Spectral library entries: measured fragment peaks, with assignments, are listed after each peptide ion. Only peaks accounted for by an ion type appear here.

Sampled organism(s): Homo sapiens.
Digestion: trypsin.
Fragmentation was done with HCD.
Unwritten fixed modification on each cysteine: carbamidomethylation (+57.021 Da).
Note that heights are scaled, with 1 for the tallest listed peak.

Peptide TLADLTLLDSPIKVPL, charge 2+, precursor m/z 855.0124
185.128=0.04 internal-LA
187.144=0.26 a2
197.130=0.04 b2-H2O
215.139=0.14 b2
229.155=1.00 y2
286.176=0.03 b3
328.224=0.03 y3
339.240=0.09 internal-PIK
383.191=0.05 b4-H2O
401.202=0.07 b4
426.272=0.03 internal-SPIK
438.309=0.05 y4-H2O
496.274=0.06 b5-H2O
597.325=0.06 b6-H2O
615.336=0.07 b6
710.408=0.08 b7-H2O
728.417=0.04 b7
1043.565=0.04 b10
1195.722=0.04 y11
1452.870=0.03 a14
1453.879=0.04 a14 13C
1480.858=0.22 b14
ID confidence: 99%

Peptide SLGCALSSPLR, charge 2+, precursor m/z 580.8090
133.043=0.10 Imm-C(cam)
173.129=0.52 a2
175.119=0.20 y1
201.125=0.13 b2
368.231=0.12 y3-NH3
472.285=0.19 y4
559.318=0.46 y5
672.406=0.44 y6
743.435=0.49 y7
903.480=0.12 y8
960.485=1.00 y9
ID confidence: 99%

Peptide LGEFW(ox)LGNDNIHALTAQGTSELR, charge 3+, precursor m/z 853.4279
110.071=0.26 Imm-H
120.081=0.37 Imm-F
143.118=0.08 a2
171.113=0.48 b2
175.118=0.16 y1
187.072=0.11 internal-GE
209.103=0.06 internal-HA
249.124=0.09 internal-EF-CO
272.161=0.10 a3
277.119=0.12 internal-EF
288.170=0.09 internal-W(ox)L-CO
288.204=0.21 y2
300.156=0.75 b3
316.168=0.09 internal-W(ox)L
322.156=0.11 internal-FW(ox)-CO
334.140=0.20 internal-GEF
350.150=0.31 internal-FW(ox)
419.229=0.15 a4
447.224=0.15 b4
457.206=0.10 internal-NDNI
461.184=0.15 internal-EFW(ox)-H2O
479.194=0.07 internal-EFW(ox)
504.276=0.07 y4
536.213=0.17 internal-GEFW(ox)
621.301=0.12 a5
631.289=0.12 b5-H2O
642.343=0.25 y12++
649.299=0.26 b5
662.348=0.37 y6
734.393=0.07 a6
762.390=0.08 b6
790.403=0.31 y7
813.417=0.08 y15++
861.444=0.46 y8
870.442=0.10 y16++
890.446=0.13 y17-NH3++
898.950=1.00 y17++
946.986=0.11 y18-NH3++
955.490=0.82 y18++
962.490=0.82 y9
1047.525=0.33 y19-H2O++
1056.529=0.30 y19++
1075.576=0.72 y10
1130.070=0.11 y20++
1146.611=0.82 y11
1223.098=0.12 y22++
1283.675=0.73 y12
1396.758=0.07 y13
1510.792=0.06 y14
ID confidence: 90%

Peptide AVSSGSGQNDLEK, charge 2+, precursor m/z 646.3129
129.102=0.20 y1-H2O
143.117=1.00 a2
147.112=0.29 y1
171.112=0.50 b2
258.144=0.17 b3
276.154=0.13 y2
389.240=0.10 y3
803.390=0.34 y7
890.424=0.20 y8
947.443=0.47 y9
1034.484=0.29 y10
1121.508=0.88 y11
ID confidence: 99%

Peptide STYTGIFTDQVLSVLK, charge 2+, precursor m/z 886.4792
120.081=0.46 Imm-F
129.102=0.22 y1-H2O
130.086=0.11 y1-NH3
136.076=0.88 Imm-Y
143.118=0.08 internal-GI-CO
147.112=0.20 y1
161.092=0.07 a2
171.113=0.09 internal-GI
189.087=0.15 b2
201.124=0.08 internal-LS
228.135=0.09 internal-QV
237.124=0.14 internal-TY-CO
249.124=0.09 internal-FT
260.198=0.14 y2
265.120=0.17 internal-TY
272.161=0.08 internal-TGI
304.129=0.10 internal-YTG-H2O
322.143=0.07 internal-YTG
334.139=0.26 b3-H2O
359.265=0.07 y3
446.297=0.26 y4
492.207=0.26 b5-H2O
510.220=0.13 b5
559.380=0.23 y5
605.297=0.09 b6-H2O
658.454=0.11 y6
786.508=0.13 y7
901.541=0.15 y8
1002.587=0.42 y9
1131.637=0.11 y10-H2O
1149.650=1.00 y10
1262.743=0.20 y11
1319.762=0.40 y12
1420.807=0.24 y13
ID confidence: 99%